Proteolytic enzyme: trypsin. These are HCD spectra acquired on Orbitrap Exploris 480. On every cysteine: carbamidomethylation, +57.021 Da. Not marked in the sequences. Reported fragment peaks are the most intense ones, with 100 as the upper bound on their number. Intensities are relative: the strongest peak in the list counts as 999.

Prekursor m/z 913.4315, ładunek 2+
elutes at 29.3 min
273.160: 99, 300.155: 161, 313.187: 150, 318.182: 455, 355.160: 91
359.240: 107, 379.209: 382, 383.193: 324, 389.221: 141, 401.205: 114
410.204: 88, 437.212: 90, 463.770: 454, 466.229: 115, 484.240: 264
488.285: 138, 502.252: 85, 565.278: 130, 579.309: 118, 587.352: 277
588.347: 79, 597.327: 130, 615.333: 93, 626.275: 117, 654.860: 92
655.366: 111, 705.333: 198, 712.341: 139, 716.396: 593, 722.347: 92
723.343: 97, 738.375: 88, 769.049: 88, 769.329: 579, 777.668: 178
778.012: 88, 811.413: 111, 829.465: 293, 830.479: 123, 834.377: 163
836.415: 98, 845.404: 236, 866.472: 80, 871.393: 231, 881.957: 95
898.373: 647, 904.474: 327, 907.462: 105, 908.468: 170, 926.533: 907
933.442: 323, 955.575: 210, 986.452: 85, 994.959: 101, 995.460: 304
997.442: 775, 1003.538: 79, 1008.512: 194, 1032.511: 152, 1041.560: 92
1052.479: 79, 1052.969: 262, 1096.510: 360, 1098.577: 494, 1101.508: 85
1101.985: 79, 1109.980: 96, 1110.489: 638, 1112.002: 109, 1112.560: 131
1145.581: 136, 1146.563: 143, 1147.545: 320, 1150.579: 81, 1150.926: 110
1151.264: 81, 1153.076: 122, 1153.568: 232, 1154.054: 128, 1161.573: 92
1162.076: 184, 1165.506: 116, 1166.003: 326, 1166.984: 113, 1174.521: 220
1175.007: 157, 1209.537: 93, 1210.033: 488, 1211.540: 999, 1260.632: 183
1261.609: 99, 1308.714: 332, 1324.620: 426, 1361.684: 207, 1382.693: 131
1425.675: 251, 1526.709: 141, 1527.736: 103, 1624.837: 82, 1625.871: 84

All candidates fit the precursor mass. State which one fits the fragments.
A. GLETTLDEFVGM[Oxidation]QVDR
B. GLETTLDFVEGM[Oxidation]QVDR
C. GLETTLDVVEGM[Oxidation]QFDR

C: GLETTLDVVEGM[Oxidation]QFDR. A count of matched b and y ions gives 11 for A, 10 for B and 15 for C.

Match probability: 99%
Fragment annotation: y10 = 1211.54 | y8 = 997.44 | y7 = 898.37 | y6 = 769.33 | y11 = 1324.62 | y9 = 1096.51 | b4-H2O = 383.19 | y8-CH4SO = 933.44 | y10-CH4SO = 1147.55 | b5-H2O = 484.24 | y12 = 1425.68 | y6-CH4SO = 705.33 | y7-CH4SO = 834.38 | b3 = 300.16 | y9-CH4SO = 1032.51 | y13 = 1526.71 | b7-H2O = 712.34 | b6-H2O = 597.33 | y4 = 565.28 | b4 = 401.21 | b8-H2O = 811.41 | b12 = 1261.61 | b6 = 615.33 | y3 = 437.21 | b5 = 502.25
Probably co-isolated: QALDSAGLKPEQVSYVEAHGTGTPIGDPIEVEALR, charge 4, m/z 912.72; its peaks: b3 = 313.19 | y3 = 359.24 | y4 = 488.29 | y5 = 587.35 | y6 = 716.40 | y8 = 926.53 | y9 = 1041.56 | y10 = 1098.58 | y12 = 1308.71